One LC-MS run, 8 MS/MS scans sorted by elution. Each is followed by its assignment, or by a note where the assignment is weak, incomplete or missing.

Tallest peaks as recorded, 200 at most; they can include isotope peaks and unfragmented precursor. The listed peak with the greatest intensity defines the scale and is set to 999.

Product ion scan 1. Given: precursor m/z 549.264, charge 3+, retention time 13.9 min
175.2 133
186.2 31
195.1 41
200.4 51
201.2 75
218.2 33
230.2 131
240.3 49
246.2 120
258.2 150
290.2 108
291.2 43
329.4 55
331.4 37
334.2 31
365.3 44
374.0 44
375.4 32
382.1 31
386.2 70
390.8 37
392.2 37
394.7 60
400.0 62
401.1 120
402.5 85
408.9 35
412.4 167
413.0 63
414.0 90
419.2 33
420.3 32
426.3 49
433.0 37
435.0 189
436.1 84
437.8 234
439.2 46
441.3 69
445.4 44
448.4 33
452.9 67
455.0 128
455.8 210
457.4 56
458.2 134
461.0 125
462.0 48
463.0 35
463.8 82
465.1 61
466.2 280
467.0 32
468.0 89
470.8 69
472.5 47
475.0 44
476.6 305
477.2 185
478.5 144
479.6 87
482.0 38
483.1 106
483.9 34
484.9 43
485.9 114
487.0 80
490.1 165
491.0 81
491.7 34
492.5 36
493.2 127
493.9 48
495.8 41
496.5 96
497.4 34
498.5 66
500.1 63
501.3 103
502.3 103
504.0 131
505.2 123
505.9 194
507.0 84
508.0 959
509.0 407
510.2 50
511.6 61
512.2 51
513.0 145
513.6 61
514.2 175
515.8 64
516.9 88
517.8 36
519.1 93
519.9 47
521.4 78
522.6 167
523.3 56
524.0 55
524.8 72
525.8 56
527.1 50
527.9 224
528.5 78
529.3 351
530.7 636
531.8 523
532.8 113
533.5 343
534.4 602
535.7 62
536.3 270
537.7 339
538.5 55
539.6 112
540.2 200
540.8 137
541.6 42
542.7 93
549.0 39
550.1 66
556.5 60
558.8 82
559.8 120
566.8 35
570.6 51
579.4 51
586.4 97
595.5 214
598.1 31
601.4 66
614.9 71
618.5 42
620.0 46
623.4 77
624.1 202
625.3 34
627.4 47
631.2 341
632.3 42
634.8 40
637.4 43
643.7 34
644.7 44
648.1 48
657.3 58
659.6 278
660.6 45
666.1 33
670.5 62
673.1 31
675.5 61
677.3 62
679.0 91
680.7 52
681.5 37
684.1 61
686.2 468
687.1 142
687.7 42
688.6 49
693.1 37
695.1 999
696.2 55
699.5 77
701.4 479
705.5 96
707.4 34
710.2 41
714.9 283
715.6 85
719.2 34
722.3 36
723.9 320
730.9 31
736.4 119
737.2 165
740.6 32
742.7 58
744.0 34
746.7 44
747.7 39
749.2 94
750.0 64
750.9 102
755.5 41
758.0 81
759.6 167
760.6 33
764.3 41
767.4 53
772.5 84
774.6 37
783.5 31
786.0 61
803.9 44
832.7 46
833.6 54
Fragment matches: none made
Rank 1: no reliable match
Precursor neutral mass: 1644.770 Da

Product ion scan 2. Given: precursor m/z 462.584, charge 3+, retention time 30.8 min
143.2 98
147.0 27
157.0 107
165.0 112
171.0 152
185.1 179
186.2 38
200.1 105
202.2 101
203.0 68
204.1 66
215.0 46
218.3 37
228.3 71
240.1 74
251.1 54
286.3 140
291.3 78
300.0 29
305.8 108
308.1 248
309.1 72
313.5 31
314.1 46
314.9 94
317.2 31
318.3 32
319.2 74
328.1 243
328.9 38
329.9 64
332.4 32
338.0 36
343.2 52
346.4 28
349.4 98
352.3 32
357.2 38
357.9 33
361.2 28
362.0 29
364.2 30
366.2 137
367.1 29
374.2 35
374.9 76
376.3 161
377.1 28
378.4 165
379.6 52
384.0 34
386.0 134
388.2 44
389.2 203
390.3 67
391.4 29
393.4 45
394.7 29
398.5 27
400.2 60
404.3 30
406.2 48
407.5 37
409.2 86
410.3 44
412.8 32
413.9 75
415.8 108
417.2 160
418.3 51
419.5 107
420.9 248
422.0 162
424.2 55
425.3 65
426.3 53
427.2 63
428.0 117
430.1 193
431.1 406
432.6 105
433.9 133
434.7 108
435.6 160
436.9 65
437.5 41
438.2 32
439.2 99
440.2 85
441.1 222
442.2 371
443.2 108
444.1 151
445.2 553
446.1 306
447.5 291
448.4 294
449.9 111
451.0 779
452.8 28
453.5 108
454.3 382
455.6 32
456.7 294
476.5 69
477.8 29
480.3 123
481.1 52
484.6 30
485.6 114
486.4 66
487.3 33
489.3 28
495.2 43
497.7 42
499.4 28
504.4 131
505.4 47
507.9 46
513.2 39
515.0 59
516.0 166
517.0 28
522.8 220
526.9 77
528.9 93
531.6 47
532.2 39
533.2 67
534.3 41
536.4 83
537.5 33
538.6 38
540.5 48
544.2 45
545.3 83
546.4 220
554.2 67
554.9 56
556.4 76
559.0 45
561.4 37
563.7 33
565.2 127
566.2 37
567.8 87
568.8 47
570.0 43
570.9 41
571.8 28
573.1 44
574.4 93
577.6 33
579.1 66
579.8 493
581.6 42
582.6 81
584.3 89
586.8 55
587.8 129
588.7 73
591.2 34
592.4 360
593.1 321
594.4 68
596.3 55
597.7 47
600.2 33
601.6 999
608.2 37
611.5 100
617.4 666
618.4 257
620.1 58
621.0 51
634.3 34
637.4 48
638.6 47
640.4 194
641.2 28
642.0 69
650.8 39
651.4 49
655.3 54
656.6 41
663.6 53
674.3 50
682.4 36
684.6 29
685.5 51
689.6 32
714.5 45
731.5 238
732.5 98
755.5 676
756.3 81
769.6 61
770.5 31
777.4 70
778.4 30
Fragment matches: 601.6: y11^2 | 617.4: y5 | 618.4: y5 isotope | 420.9: b9^2 | 731.5: y6 | 546.4: y4 | 185.1: b2 | 417.2: y3 | 366.2: y6^2 | 439.2: b5-H2O or y12^3 | 732.5: y6 isotope | 655.3: b7 | 418.3: y3 isotope
Rank 1: ALGTNPTNAEVK[Carbamyl]K
Reliability: moderate
Could also be: ALGTNPTNAEVKK[Carbamyl] [very weak]
The site of the modification is ambiguous.
Protein: Myosin light chain 1/3, skeletal muscle isoform (Myl1, P05977) | Precursor neutral mass: 1384.730 Da

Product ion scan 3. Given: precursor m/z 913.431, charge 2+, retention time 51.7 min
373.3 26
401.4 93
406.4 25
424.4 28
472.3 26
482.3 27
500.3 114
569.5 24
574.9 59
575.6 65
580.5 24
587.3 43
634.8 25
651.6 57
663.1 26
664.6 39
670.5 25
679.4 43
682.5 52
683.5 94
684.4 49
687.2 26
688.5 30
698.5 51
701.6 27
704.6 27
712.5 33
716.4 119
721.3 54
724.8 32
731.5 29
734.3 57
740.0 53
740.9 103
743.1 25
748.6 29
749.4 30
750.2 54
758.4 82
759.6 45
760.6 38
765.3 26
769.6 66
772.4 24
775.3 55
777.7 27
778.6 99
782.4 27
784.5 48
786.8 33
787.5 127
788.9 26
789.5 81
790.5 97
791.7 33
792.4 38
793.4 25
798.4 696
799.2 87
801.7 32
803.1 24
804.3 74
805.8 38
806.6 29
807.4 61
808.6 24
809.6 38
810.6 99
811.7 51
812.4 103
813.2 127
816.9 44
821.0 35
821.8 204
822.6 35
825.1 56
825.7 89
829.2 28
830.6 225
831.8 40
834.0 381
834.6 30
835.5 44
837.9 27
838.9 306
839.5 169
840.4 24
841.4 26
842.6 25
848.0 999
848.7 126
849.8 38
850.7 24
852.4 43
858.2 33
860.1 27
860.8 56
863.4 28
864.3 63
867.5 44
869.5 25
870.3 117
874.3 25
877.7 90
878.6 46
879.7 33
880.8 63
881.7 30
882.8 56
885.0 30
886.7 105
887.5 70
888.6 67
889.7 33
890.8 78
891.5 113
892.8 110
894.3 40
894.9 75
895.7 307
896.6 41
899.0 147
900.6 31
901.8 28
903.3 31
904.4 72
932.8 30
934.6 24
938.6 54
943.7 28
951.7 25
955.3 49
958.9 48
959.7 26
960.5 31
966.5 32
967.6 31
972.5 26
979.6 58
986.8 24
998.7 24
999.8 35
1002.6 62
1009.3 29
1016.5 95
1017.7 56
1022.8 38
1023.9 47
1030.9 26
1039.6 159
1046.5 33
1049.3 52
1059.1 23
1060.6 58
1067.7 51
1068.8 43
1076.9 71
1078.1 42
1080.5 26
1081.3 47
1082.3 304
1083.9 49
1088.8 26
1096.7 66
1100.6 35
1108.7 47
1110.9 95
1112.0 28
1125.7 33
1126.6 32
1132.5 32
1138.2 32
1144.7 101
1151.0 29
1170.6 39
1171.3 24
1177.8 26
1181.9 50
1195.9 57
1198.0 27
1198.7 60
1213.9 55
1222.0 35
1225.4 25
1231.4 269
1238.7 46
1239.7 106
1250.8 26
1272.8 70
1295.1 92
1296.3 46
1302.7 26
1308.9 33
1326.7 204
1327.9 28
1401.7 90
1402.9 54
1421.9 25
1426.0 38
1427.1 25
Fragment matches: 848.0: b15^2 | 798.4: b14^2 | 1326.7: y11 | 1039.6: y8 | 787.5: b8 | 716.4: b7 | 500.3: b5 | 1239.7: y10 | 1144.7: b11 | 810.6: y6 | 1016.5: b10 | 401.4: b4 | 938.6: y7 | 682.5: y5 | 811.7: y6 isotope | 587.3: b6 | 1327.9: y11 isotope | 482.3: b5-H2O | 373.3: a4
Rank 1: DGEVVSEATQQQH[Carbamidomethyl]EVL
Reliability: weak
Could also be: DGEVVSEATQQQHE[Carbamidomethyl]VL [very weak]
The site of the modification is ambiguous.
Precursor neutral mass: 1824.847 Da

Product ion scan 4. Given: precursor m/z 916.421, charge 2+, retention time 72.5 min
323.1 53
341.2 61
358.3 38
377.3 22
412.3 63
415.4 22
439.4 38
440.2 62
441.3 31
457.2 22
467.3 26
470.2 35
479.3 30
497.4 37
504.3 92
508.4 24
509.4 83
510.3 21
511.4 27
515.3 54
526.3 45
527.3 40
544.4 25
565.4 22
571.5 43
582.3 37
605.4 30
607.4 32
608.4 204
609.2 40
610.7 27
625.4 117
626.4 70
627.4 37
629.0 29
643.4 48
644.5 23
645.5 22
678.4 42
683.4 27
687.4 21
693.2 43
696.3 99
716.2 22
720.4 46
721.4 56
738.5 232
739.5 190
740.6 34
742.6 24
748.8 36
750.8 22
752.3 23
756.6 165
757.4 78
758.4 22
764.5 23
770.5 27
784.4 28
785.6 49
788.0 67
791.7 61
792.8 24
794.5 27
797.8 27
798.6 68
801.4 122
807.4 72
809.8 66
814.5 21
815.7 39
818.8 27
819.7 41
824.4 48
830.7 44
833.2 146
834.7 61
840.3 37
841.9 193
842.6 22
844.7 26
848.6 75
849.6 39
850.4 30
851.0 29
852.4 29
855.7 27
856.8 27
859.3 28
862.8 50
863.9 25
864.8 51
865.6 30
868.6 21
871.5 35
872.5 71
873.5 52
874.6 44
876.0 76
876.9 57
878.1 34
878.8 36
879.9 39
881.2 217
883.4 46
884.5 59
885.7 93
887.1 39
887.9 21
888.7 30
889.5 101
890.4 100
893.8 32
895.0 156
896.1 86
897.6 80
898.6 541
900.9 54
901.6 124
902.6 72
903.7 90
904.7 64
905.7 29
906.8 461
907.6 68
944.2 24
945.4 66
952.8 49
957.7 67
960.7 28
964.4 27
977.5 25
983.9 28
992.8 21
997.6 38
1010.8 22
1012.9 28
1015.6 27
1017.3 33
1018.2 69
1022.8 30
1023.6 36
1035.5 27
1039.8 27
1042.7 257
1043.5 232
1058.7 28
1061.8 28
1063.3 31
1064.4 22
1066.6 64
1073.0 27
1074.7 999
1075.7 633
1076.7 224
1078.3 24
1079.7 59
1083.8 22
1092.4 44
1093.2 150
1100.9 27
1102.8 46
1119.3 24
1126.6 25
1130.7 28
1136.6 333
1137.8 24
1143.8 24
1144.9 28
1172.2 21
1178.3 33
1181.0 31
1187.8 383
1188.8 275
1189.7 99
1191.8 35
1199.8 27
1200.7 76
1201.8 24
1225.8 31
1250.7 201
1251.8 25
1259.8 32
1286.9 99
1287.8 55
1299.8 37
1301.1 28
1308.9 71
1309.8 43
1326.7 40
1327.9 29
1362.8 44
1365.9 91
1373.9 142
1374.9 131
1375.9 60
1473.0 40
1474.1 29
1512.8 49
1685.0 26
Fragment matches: 1074.7: y9 | 1075.7: y9 isotope | 1136.6: b10 | 881.2: y15^2 | 1250.7: b11 | 625.4: b6-H2O | 696.3: y6 | 1365.9: b12 | 1512.8: b13 | 582.3: y5 | 1023.6: b9 | 467.3: y4 | 1251.8: b11 isotope | 1137.8: b10 isotope
Rank 1: AISEELDH[Carbamidomethyl]ALNDM[Oxidation]TSI
Reliability: moderate
Could also be: AISEELD[Carbamidomethyl]HALNDM[Oxidation]TSI [very weak]
The site of the modification is ambiguous.
Precursor neutral mass: 1830.827 Da

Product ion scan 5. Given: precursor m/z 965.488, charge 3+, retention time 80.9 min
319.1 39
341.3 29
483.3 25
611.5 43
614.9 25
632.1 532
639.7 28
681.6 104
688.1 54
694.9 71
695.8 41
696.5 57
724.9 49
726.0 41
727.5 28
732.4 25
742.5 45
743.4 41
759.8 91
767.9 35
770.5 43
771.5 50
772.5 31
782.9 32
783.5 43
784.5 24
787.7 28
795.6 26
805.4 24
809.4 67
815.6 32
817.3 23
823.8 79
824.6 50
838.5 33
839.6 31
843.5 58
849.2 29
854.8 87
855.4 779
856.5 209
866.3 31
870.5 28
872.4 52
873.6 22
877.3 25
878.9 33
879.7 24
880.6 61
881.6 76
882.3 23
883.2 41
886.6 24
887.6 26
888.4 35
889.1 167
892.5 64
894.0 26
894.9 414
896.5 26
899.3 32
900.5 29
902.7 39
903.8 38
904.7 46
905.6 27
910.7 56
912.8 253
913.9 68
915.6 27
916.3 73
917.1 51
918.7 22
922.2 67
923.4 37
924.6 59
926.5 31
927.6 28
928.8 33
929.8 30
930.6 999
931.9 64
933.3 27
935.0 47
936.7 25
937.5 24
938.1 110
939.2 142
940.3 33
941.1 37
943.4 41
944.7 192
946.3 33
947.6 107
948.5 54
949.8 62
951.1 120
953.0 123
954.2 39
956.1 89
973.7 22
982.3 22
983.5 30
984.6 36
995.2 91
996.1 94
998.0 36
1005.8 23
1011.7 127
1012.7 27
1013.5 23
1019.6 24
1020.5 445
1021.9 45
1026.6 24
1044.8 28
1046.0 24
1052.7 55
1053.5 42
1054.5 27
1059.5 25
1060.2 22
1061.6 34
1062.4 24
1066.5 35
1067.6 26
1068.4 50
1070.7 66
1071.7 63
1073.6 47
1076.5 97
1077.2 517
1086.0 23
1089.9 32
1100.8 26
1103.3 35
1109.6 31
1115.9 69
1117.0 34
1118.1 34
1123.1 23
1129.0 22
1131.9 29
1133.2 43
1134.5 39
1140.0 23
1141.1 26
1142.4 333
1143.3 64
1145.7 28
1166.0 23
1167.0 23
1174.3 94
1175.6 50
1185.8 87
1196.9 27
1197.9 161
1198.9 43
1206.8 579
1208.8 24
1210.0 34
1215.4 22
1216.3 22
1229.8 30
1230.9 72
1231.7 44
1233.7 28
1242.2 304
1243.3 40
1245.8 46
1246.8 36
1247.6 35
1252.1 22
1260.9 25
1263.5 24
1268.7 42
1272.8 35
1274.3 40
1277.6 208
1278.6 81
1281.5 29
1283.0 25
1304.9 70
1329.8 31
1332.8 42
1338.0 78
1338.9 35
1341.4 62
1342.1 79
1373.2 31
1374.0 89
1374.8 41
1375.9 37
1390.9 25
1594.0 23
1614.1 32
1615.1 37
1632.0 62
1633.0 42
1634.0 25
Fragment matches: 855.4: b8 | 1206.8: y21^2 | 632.1: y11^2 | 1077.2: y19^2 | 1020.5: y18^2 | 894.9: y24^3 | 1142.4: y20^2 | 1242.2: y22^2 | 912.8: y16^2 | 856.5: b8 isotope | 1277.6: y23^2 | 1197.9: y21-H2O^2 or y21-NH3^2 | 1011.7: y18-H2O^2 | 681.6: y12^2 | 1076.5: y9-H2O | 956.1: y17^2 | 854.8: y15^2 | 319.1: y3 | 341.3: b3 | 483.3: b5
Rank 1: LVQAAQMLQ[Deamidated]SDPYSVPARDYLIDGSR
Reliability: strong
Protein: Vinculin (Vcl, Q64727) | Precursor neutral mass: 2893.442 Da | Residues the ladder does not order: L1-V2, P12-S14, P16-D23, G24-R26

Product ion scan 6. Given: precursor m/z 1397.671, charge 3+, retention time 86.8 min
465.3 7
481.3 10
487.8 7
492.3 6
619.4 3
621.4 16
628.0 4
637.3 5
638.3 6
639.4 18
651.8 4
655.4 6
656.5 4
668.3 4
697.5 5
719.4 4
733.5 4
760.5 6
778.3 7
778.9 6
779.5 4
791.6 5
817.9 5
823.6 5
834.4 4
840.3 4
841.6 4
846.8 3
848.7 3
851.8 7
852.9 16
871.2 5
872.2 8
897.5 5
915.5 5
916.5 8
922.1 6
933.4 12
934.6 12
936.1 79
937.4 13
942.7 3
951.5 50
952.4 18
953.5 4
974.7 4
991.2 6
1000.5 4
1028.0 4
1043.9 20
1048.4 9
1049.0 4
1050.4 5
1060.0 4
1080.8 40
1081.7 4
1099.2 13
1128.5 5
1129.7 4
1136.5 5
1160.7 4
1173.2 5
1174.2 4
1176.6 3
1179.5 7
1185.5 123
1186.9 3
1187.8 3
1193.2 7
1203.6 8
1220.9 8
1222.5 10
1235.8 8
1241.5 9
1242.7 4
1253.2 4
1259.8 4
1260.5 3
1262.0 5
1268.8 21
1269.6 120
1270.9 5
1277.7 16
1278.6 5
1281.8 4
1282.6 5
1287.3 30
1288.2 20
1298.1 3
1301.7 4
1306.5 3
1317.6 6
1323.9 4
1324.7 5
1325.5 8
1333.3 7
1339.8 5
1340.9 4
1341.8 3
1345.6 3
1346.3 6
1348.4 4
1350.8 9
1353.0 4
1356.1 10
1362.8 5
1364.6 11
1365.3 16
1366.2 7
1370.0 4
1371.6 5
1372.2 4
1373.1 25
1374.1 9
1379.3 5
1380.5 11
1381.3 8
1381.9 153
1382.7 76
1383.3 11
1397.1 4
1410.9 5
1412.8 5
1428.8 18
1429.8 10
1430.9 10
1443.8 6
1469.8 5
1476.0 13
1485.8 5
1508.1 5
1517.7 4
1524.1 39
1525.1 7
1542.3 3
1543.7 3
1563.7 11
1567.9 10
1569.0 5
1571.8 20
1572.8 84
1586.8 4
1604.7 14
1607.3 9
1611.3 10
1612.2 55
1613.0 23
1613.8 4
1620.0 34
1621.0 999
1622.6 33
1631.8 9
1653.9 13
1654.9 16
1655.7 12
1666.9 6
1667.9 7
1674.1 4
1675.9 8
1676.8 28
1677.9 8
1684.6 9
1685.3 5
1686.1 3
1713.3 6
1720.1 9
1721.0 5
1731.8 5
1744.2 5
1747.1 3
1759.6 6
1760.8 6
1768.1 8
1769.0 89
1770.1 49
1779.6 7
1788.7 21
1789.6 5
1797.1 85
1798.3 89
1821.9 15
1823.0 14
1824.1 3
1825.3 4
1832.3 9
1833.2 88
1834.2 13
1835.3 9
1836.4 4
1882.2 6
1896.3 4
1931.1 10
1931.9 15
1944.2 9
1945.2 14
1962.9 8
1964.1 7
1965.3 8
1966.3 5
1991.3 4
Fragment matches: 1621.0: y28^2 | 1381.9: y24^2 | 1185.5: y20^2 | 1269.6: y22^2 | 1769.0: y31^2 | 1833.2: y33^2 | 1797.1: y32^2 | 936.1: y16^2 | 951.5: b11 | 1080.8: y28^3 | 1524.1: y26^2 | 952.4: b11 isotope
Rank 1: GVSSPVAGPAQPPPWPQPAPWSQ[Deamidated]PAFYDSSEQIASRDER
Reliability: moderate
Could also be: GVSSPVAGPAQPPPWPQPAPWSQPAFYDSSEQ[Deamidated]IASRDER [very weak]
The site of the modification is ambiguous.
Precursor neutral mass: 4189.991 Da

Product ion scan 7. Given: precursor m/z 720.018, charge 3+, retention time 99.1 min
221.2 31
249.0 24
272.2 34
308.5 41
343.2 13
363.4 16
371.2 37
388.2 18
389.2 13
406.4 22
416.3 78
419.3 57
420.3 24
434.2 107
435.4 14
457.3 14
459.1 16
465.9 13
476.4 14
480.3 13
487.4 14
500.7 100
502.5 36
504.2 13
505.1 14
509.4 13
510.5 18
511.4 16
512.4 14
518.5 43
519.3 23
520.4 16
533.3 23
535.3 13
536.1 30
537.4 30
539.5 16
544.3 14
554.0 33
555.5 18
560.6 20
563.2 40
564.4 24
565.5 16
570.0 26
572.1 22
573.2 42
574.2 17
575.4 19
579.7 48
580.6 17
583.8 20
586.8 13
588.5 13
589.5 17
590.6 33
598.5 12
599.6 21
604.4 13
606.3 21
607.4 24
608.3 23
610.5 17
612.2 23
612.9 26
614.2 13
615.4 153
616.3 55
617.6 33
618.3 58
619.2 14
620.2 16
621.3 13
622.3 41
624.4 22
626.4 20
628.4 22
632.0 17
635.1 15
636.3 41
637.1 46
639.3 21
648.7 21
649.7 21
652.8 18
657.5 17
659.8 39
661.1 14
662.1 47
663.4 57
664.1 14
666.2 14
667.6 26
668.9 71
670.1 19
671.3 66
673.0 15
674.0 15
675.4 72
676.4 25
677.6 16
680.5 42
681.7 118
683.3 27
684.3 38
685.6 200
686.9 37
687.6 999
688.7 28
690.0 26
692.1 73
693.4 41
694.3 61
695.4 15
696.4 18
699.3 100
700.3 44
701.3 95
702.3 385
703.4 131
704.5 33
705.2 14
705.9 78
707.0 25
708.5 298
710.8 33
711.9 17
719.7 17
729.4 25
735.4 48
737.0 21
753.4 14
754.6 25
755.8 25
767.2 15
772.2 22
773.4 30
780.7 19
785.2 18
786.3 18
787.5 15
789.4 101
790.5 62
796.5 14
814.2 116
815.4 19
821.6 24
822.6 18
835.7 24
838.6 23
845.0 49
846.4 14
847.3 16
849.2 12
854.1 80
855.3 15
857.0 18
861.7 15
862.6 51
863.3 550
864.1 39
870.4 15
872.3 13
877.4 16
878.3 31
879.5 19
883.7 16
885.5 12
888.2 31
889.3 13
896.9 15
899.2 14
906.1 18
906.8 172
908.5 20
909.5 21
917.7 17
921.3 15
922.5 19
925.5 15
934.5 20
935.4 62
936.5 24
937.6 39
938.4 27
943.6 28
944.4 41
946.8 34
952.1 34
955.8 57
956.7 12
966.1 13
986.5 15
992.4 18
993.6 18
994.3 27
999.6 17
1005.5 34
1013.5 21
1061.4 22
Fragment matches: 687.6: precursor-H3PO4^3 | 863.3: y16^2 | 702.3: y6 | 685.6: b14^2 | 906.8: y19-H3PO4^2 | 615.4: y5 | 703.4: y6 isotope | 814.2: y16-H3PO4^2 or y15^2 | 434.2: b5 | 789.4: y7 | 500.7: y9^2 | 854.1: y16-H2O^2 | 790.5: y7 isotope | 935.4: b10 | 419.3: y3 | 616.3: y5 isotope | 735.4: b8 | 272.2: y2 | 936.5: b10 isotope | 435.4: b5 isotope
Rank 1: TFGGAPGFSLGS[Phospho]PLSSPVFPR
Reliability: strong
Protein: Desmin (Des, P31001) | Precursor neutral mass: 2157.032 Da | Residues the ladder does not order: T1-A5, P6-F8, S9-L10, G11-S12, P13-L14, P17-V18, P20-R21

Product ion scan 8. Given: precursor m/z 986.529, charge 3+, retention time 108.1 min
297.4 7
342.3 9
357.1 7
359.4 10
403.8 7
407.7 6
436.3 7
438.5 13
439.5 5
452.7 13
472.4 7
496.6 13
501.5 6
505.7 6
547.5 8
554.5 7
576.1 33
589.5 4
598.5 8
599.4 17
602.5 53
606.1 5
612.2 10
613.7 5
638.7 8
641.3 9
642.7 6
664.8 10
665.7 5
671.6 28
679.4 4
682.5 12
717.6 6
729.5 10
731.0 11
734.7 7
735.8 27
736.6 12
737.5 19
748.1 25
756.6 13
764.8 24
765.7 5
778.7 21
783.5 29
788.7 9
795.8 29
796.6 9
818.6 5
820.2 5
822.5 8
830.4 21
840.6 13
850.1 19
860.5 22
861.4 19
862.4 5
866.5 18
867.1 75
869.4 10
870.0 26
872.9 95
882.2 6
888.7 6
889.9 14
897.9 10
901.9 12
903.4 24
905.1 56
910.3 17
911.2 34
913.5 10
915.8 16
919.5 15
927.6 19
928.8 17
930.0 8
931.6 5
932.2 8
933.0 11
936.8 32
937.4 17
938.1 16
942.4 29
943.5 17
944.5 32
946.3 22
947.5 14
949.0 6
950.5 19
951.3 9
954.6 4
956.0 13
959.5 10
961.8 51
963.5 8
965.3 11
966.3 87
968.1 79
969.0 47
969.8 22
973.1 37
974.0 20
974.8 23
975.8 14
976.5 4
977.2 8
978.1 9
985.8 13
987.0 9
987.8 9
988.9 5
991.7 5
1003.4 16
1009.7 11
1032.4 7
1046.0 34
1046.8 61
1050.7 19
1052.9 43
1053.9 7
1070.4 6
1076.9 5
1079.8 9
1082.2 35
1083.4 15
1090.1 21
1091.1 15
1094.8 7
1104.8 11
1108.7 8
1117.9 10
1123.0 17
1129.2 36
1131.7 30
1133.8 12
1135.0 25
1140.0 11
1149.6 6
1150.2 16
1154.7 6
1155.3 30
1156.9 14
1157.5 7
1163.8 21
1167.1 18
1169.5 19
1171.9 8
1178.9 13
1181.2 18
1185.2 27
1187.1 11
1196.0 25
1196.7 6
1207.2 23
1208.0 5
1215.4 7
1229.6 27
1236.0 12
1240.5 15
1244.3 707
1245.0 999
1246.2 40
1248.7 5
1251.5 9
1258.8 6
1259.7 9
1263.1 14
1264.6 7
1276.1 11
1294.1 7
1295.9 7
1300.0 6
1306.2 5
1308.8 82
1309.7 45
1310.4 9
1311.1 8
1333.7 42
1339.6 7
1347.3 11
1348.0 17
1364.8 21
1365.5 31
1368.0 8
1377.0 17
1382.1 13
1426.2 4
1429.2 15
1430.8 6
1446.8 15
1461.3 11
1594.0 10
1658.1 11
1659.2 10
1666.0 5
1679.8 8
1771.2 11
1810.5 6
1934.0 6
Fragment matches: 1245.0: y25^2 | 872.9: y26^3 | 1308.8: y26^2 | 1046.8: y21^2 | 905.1: y18^2 | 961.8: y19^2 | 1082.2: y22^2 | 911.2: b18^2 | 1365.5: y27^2 | 1196.0: y24^2 | 860.5: b17^2 | 830.4: y8
Rank 1: DLLQPEVAVALLEAQ[Deamidated]AGTGHIIDPATSAR
Reliability: moderate
Could also be: DLLQPEVAVALLEAQAGTGHIIDPATSAR via the M+1 peak [very weak]
Deamidation and a 13C precursor both add about 1 Da.
Precursor neutral mass: 2956.565 Da

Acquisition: The origin of the sample is Mus musculus. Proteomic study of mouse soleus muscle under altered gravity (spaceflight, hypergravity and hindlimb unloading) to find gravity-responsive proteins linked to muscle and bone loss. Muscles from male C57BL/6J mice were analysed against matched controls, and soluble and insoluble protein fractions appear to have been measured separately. Protein digestion was performed with trypsin. The measurements used LTQ Orbitrap Elite as the mass spectrometer and CID for fragmentation. The fragment scans are low resolution (about ±0.5 m/z).